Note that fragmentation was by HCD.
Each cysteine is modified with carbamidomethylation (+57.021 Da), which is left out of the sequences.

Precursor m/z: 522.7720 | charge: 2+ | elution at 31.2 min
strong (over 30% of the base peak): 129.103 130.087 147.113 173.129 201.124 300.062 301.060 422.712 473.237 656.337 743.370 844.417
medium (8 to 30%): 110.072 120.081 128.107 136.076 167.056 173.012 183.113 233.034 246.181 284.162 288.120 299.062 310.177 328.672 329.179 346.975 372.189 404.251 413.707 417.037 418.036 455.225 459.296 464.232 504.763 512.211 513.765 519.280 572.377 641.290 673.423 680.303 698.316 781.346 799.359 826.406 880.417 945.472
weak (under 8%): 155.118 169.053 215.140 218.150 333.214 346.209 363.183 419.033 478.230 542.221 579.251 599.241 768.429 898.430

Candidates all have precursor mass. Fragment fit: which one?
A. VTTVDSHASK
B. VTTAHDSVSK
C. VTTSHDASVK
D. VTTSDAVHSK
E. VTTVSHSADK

It is C, VTTSHDASVK. Count the b and y ions that match: 9 for A, 10 for B, 17 for C, 11 for D and 9 for E.

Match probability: 99%
Assigned peaks:
  844.417 y8
  473.237 y9++
  173.129 a2
  743.370 y7
  422.712 y8++
  147.113 y1
  129.103 y1-H2O
  201.124 b2
  656.337 y6
  130.087 y1-NH3
  945.472 y9
  413.707 y8-H2O++
  404.251 y4
  372.189 y7++
  519.280 y5
  328.672 y6++
  513.765 prec-H2O++
  781.346 b8-H2O
  183.113 b2-H2O
  284.162 b3-H2O
  799.359 b8
  641.290 b6
  110.072 H immonium
  464.232 y9-H2O++
  246.181 y2
  880.417 b9-H2O
  826.406 y8-H2O
  898.430 b9
  333.214 y3
  363.183 y7-H2O++